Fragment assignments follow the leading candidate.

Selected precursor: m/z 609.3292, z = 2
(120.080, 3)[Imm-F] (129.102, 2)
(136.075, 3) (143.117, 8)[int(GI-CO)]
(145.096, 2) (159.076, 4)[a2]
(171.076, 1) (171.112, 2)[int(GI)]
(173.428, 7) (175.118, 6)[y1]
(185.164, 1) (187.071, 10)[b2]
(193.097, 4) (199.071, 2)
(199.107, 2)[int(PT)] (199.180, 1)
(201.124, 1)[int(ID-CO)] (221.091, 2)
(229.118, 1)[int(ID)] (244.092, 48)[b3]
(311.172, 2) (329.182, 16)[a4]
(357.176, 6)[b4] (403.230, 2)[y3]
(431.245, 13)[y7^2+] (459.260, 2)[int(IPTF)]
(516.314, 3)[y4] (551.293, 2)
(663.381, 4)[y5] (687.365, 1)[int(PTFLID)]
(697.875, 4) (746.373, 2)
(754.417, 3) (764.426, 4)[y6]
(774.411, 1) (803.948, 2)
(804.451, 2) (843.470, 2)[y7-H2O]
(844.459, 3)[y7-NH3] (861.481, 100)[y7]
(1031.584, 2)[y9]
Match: DAGIPTFLIDR
Confidence: confident
Alternative assignments: none
Calculated mass: 1216.6452 Da
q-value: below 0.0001
Source protein: D-ribose ABC transporter substrate-binding protein (WMQ36_02005, A0ABV1D021)
Position in protein: 153-163
Protein's organism: Enterocloster hominis
Residues the ladder does not order: D1-A2, I9-D10

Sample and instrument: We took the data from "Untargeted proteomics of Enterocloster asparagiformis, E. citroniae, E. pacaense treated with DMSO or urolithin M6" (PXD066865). Recorded for this sample: material: cell lysate; treatment: vehicle (DMSO); time: 4 h. For digestion, trypsin was used. Measurements were performed with Orbitrap Fusion as the instrument.